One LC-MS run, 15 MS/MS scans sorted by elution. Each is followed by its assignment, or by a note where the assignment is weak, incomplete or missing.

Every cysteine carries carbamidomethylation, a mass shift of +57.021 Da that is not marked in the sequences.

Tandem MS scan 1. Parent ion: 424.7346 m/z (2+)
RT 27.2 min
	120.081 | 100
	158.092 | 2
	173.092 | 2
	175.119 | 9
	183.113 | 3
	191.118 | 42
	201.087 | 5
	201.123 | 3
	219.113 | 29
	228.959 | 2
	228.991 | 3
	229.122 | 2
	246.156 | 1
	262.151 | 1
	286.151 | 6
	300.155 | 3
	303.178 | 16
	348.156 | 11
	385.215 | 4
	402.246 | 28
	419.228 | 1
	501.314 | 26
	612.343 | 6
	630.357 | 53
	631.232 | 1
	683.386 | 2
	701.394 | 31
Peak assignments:
  175.119 y1 +R
  246.156 y2 +A
  303.178 y3 +G
  402.246 y4 +V
  501.314 y5 +V
  630.357 y6 +E
  701.394 y7 +A
  219.113 b2 +FA
  348.156 b3 +E
  158.092 y1-NH3
  286.151 y3-NH3
  385.215 y4-NH3
  612.343 y6-H2O
  683.386 y7-H2O
  191.118 a2
  173.092 int(AE-CO)
  201.087 int(AE)
  300.155 int(AEV)
  120.081 Imm-F
Candidate: FAEVVGAR - 99%
Modified residues: none; Precursor error: -0.7 ppm; Precursor neutral mass: 847.455 Da

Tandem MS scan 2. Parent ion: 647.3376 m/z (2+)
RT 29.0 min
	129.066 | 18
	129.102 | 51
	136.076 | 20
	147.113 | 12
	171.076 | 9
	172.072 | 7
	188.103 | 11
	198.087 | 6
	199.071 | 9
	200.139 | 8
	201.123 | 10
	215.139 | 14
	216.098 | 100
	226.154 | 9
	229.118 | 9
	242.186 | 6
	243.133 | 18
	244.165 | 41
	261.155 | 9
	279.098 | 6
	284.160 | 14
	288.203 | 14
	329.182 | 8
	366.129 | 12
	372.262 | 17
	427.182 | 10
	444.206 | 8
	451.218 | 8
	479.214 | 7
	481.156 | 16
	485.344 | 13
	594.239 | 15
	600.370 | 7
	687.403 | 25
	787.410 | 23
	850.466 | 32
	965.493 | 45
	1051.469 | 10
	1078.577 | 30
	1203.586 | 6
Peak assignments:
  147.113 y1 +K
  244.165 y2 +P
  372.262 y3 +K
  485.344 y4 +I
  600.370 y5 +D
  687.403 y6 +S
  850.466 y7 +Y
  965.493 y8 +D
  1078.577 y9 +L
  216.098 b2 +TN
  329.182 b3 +L
  444.206 b4 +D
  129.102 y1-H2O
  226.154 y2-H2O
  198.087 b2-H2O
  199.071 b2-NH3
  427.182 b4-NH3
  188.103 a2
  201.123 int(LD-CO)
  229.118 int(LD)
  242.186 int(IK)
  279.098 int(DY)
  366.129 int(DYS)
  479.214 int(LDYS)
  481.156 int(DYSD)
  136.076 Imm-Y
Candidate: TNLDYSDIKPK - 99%
Modified residues: none; Precursor error: -0.5 ppm; Precursor neutral mass: 1292.661 Da

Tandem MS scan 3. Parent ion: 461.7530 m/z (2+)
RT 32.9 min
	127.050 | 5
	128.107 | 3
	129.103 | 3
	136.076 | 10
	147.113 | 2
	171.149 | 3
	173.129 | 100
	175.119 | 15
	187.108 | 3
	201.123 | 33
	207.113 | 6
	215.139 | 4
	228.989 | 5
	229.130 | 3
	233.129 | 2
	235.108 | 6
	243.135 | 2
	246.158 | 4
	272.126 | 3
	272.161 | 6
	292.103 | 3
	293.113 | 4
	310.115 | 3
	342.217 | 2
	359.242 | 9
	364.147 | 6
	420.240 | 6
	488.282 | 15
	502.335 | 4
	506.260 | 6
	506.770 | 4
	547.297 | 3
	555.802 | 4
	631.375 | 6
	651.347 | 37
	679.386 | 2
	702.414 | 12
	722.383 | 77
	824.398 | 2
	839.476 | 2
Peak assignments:
  175.119 y1 +R
  246.158 y2 +A
  359.242 y3 +I
  488.282 y4 +E
  651.347 y5 +Y
  722.383 y6 +A
  201.123 b2 +SL
  272.161 b3 +A
  229.130 y2-NH3
  342.217 y3-NH3
  173.129 a2
  207.113 int(AY-CO)
  215.139 int(EI-CO)
  235.108 int(AY)
  243.135 int(EI)
  293.113 int(YE)
  136.076 Imm-Y
Candidate: SLAYEIAR - 99%
Modified residues: none; Precursor error: -0.6 ppm; Precursor neutral mass: 921.491 Da

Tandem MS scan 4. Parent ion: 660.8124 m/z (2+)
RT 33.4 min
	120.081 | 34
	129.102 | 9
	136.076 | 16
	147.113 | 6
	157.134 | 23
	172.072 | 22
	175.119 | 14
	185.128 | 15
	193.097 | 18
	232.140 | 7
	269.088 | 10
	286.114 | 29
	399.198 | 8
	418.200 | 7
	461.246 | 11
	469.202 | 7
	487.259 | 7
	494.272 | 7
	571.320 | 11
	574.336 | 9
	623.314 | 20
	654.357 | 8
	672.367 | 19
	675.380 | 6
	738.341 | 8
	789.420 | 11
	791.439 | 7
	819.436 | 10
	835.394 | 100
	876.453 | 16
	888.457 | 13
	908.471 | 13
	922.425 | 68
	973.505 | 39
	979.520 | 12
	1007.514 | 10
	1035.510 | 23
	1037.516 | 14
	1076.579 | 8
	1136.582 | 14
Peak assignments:
  175.119 y1 +R
  232.140 y2 +G
  494.272 y4 +YV
  623.314 y5 +E
  738.341 y6 +D
  835.394 y7 +P
  418.200 y7^2
  922.425 y8 +S
  1035.510 y9 +L
  172.072 b2 +NG
  286.114 b3 +N
  399.198 b4 +L
  269.088 b3-NH3
  469.202 b5-NH3
  136.076 Imm-Y
Candidate: NGNLSPDEYVGR - 99%
Modified residues: none; Precursor error: -0.3 ppm; Precursor neutral mass: 1319.610 Da
Likely interfering peptide: RVISESFSTPSNTLSQAR/3 at m/z 660.68, with y4 461.246, b6 672.367, y6 675.380, y7 789.420, b7 819.436, y8 876.453, y9 973.505, b9 1007.514

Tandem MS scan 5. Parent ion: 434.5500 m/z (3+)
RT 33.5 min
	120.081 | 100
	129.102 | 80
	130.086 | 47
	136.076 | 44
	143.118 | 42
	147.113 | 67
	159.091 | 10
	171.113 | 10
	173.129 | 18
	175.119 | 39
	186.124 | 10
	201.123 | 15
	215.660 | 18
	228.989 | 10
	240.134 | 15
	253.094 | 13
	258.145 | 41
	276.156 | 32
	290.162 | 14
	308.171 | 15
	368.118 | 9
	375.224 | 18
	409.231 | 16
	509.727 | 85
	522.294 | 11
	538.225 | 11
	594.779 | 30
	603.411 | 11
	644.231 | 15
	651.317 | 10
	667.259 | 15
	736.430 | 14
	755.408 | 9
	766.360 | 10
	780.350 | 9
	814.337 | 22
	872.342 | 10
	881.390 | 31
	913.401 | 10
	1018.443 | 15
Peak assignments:
  147.113 y1 +K
  276.156 y2 +E
  375.224 y3 +V
  522.294 y4 +F
  766.360 y6 +DE
  881.390 y7 +D
  1018.443 y8 +H
  509.727 y8^2
  594.779 y10^2 +GI
  171.113 b2 +LG
  651.317 b6
  780.350 b7 +E
  129.102 y1-H2O
  130.086 y1-NH3
  258.145 y2-H2O
  143.118 a2
  253.094 int(HD)
  308.171 int(GIH)
  368.118 int(HDD)
  120.081 Imm-F
Candidate: LGIHDDEFVEK - 99%
Modified residues: none; Precursor error: -1.4 ppm; Precursor neutral mass: 1300.628 Da

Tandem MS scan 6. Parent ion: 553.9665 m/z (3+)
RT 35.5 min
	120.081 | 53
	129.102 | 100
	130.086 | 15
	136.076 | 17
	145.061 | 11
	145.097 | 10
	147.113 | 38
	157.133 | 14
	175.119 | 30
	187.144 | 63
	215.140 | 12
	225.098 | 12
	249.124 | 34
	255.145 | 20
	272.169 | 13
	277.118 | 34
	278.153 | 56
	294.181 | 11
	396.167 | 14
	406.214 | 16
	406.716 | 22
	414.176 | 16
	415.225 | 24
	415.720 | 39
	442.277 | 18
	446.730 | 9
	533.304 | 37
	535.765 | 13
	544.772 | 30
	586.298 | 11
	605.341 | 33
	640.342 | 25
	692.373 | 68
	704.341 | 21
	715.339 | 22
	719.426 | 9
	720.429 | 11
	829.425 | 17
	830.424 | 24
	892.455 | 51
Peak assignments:
  175.119 y1 +R
  533.304 y5
Candidate: IGNLKGGMENISVTAR - 60%
Precursor neutral mass: 1658.878 Da

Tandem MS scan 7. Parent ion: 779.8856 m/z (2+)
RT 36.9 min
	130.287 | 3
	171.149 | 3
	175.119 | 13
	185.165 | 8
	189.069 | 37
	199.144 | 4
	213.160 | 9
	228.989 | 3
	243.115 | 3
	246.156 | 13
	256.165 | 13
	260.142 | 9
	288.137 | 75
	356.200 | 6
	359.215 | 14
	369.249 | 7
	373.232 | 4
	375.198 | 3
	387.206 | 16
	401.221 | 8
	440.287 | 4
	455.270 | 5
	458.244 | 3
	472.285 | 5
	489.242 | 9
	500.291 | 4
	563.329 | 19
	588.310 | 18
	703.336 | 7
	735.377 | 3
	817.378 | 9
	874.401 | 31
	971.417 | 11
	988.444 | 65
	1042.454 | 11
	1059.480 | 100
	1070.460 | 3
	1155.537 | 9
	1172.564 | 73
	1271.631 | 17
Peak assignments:
  175.119 y1 +R
  246.156 y2 +A
  375.198 y3 +E
  489.242 y4 +N
  588.310 y5 +V
  703.336 y6 +D
  817.378 y7 +N
  874.401 y8 +G
  988.444 y9 +N
  1059.480 y10 +A
  1172.564 y11 +L
  1271.631 y12 +V
  189.069 b2 +MG
  288.137 b3 +V
  387.206 b4 +V
  500.291 b5 +L
  971.417 y9-NH3
  1042.454 y10-NH3
  1155.537 y11-NH3
  260.142 a3
  171.149 int(VV-CO)
  185.165 int(VL-CO)
  199.144 int(VV)
  213.160 int(VL)
  256.165 int(GVV)
  369.249 int(GVVL)
Candidate: MGVVLANGNDVNEAR - 99%
Modified residues: none; Precursor error: -0.2 ppm; Precursor neutral mass: 1557.757 Da

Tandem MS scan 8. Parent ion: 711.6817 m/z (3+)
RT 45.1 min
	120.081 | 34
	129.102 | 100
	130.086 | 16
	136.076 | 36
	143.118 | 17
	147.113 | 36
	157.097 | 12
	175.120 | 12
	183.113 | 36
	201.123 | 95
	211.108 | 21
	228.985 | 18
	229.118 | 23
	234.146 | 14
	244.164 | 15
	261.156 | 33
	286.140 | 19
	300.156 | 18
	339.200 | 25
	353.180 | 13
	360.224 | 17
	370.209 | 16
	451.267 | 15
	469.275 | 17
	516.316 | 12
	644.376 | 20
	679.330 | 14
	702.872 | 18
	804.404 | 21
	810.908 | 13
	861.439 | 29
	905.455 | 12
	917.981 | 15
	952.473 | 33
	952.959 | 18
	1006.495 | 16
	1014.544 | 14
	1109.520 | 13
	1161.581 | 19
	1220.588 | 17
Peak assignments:
  147.113 y1 +K
  261.156 y2 +N
  360.224 y3 +V
  516.316 y5 +GV
  644.376 y7 +GA
  804.404 y8 +C
  905.455 y9 +T
  1006.495 y10 +T
  1220.588 y12 +DV
  679.330 y13^2 +H
  952.959 y18^2
  229.118 b2 +EV
  286.140 b3 +G
  129.102 y1-H2O
  130.086 y1-NH3
  211.108 b2-H2O
  1109.520 b10-H2O
  201.123 a2
  157.097 int(VG)
  370.209 int(GVVN)
  136.076 Imm-Y
Candidate: EVGVEVYHDVTTCGAGVVNK - 99%
Modified residues: only the fixed ones; Precursor error: +1.1 ppm; Precursor neutral mass: 2132.023 Da

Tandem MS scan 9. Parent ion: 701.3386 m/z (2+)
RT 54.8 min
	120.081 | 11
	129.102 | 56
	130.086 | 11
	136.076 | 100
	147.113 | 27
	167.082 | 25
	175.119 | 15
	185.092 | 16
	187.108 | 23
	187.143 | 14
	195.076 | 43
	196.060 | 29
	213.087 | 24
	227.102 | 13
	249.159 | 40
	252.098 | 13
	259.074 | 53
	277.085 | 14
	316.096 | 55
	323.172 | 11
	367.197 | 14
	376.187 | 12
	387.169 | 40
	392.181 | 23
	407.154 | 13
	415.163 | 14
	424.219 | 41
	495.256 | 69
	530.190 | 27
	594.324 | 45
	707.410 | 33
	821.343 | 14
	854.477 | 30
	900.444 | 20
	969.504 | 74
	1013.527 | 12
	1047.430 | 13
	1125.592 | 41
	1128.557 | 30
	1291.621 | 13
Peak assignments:
  147.113 y1 +K
  367.197 y3 +GY
  424.219 y4 +G
  495.256 y5 +A
  594.324 y6 +V
  707.410 y7 +L
  854.477 y8 +F
  969.504 y9 +D
  1125.592 y11 +GV
  277.085 b2 +EM[+15.9949]
  129.102 y1-H2O
  130.086 y1-NH3
  213.087 b2-CH4SO
  259.074 b2-H2O
  316.096 b3-H2O
  415.163 b4-H2O
  530.190 b5-H2O
  376.187 int(DFL)
  120.081 Imm-F
  136.076 Imm-Y
Candidate: EM[+15.9949]GVDFLVAGGYK - 99%
Modified residues: oxidation on M2; Precursor error: -1.4 ppm; Precursor neutral mass: 1400.663 Da

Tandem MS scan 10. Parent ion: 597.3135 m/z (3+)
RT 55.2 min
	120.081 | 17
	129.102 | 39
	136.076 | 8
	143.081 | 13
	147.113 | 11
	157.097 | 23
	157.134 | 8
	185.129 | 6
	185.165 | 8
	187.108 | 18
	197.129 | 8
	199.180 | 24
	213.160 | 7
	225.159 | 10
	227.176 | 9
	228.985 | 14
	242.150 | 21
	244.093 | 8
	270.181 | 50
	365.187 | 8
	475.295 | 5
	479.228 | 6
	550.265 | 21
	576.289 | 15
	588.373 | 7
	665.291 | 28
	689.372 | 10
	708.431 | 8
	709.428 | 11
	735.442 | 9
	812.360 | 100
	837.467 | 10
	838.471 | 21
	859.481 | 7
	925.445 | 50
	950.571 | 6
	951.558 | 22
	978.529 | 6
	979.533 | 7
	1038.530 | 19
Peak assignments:
  576.289 y4
  689.372 y5 +I
  859.481 y7 +GL
  185.129 b2 +IA
  157.134 a2
  120.081 Imm-F
  136.076 Imm-Y
Candidate: IAQDLFENGLITYHR - 90%
Modified residues: none; Precursor error: +1.6 ppm; Precursor neutral mass: 1788.919 Da

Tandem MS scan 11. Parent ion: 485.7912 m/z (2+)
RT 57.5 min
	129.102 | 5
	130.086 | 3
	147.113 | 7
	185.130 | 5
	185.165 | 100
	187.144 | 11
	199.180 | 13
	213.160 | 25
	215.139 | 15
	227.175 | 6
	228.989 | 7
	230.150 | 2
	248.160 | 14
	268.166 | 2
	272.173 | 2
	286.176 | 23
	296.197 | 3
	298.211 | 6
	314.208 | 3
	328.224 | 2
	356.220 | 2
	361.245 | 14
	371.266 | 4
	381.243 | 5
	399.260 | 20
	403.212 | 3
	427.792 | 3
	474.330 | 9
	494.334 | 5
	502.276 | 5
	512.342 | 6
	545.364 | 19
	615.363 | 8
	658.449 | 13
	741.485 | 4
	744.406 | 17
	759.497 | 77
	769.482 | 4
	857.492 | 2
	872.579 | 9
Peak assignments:
  272.173 y2 +PR
  403.212 y3 +M
  502.276 y4 +V
  615.363 y5 +L
  744.406 y6 +E
  857.492 y7 +L
  227.175 b2 +LL
  356.220 b3 +E
  199.180 a2
  328.224 a3
Candidate: LLELVMPR - 90%
Modified residues: none; Precursor error: -0.3 ppm; Precursor neutral mass: 969.568 Da

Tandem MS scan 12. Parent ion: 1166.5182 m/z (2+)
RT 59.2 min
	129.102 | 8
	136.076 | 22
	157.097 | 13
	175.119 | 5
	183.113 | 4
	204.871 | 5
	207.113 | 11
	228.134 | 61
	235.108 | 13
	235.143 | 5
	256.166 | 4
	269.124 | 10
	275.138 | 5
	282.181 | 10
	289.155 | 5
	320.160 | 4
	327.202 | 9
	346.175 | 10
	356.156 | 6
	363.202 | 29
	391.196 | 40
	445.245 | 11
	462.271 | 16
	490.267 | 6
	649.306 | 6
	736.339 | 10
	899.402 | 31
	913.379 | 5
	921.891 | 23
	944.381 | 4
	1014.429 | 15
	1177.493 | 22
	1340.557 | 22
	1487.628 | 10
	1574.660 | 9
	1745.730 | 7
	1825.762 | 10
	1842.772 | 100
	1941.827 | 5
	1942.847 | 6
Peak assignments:
  175.119 y1 +R
  649.306 y6
  736.339 y7 +S
  899.402 y8 +Y
  1014.429 y9 +D
  1177.493 y10 +Y
  1340.557 y11 +Y
  1487.628 y12 +F
  1574.660 y13 +S
  1745.730 y15 +GN
  1842.772 y16 +P
  921.891 y16^2
  1941.827 y17 +V
  157.097 b2 +GV
  228.134 b3 +A
  391.196 b4 +Y
  490.267 b5 +V
  1825.762 y16-NH3
  913.379 y16-NH3^2
  129.102 a2
  363.202 a4
  462.271 a5
  207.113 int(AY-CO)
  235.108 int(AY)
  269.124 int(PGN)
  356.156 int(PGNS)
  136.076 Imm-Y
Candidate: GVAYVPGNSFYYDYSGANTMR - 99%
Modified residues: none; Precursor error: -2.1 ppm; Precursor neutral mass: 2331.022 Da

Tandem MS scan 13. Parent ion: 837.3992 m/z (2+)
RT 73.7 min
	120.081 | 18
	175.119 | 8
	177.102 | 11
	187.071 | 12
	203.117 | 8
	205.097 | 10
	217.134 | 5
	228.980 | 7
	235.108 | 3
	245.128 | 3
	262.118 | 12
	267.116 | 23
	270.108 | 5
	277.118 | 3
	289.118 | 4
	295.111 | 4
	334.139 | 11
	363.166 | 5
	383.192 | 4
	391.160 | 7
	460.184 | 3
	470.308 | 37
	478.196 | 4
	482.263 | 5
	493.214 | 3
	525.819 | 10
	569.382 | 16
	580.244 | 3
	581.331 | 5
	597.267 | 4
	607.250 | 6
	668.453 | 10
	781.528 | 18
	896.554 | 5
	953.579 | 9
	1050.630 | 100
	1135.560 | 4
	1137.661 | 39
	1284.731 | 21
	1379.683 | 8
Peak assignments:
  1135.560 y9
  1379.683 y11 +PF
  295.111 b2 +M[+15.9949]F
  267.116 a2
  120.081 Imm-F
Candidate: M[+15.9949]FPFENLQDFEIK - 60%
Precursor neutral mass: 1672.784 Da

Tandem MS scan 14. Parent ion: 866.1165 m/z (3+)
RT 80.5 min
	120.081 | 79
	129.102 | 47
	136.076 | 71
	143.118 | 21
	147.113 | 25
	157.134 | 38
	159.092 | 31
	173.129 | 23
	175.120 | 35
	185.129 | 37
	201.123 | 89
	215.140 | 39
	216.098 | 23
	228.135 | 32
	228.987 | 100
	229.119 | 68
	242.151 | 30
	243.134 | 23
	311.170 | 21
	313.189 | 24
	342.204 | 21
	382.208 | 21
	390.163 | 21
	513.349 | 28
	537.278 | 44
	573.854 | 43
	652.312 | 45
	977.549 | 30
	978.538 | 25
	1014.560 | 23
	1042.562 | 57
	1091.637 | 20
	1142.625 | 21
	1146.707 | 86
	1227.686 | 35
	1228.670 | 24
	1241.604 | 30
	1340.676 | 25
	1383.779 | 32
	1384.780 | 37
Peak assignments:
  147.113 y1 +K
  1241.604 y10
  1340.676 y11 +V
  229.119 b2 +DL
  342.204 b3 +L
  129.102 y1-H2O
  201.123 a2
  159.092 Imm-W
Candidate: DLLQAGVDMSLLVATWHAWINDK - 60%
Precursor neutral mass: 2595.328 Da

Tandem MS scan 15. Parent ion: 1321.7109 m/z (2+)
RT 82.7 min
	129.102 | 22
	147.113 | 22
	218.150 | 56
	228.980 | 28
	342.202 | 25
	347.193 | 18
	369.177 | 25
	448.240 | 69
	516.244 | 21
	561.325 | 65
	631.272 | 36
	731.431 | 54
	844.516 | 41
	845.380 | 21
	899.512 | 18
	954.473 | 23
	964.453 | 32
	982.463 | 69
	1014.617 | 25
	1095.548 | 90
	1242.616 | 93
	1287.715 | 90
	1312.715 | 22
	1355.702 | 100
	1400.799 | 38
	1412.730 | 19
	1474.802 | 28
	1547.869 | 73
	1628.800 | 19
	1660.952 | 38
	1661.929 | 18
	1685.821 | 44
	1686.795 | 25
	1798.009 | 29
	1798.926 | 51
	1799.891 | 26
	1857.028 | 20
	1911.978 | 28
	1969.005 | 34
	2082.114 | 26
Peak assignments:
  147.113 y1 +K
  1474.802 y12
  1857.028 y16
  342.202 b3 +EVL
  129.102 y1-H2O
  1312.715 precursor-H2O^2
Candidate: EVLLDTDPLTAPIYLSIMSYIFK - 60% or VEEQLGQEYPILIGDKELRTPSK - 15%
Precursor neutral mass: 2641.407 Da

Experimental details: Experimental condition: organism: Metallosphaera javensis and Candidatus Micrarchaeota ARM-1; material: whole cells; treatment: co-culture with symbiont ARM-1. The proteins underwent trypsin digestion. Instrument and fragmentation method: Orbitrap Exploris 480, HCD.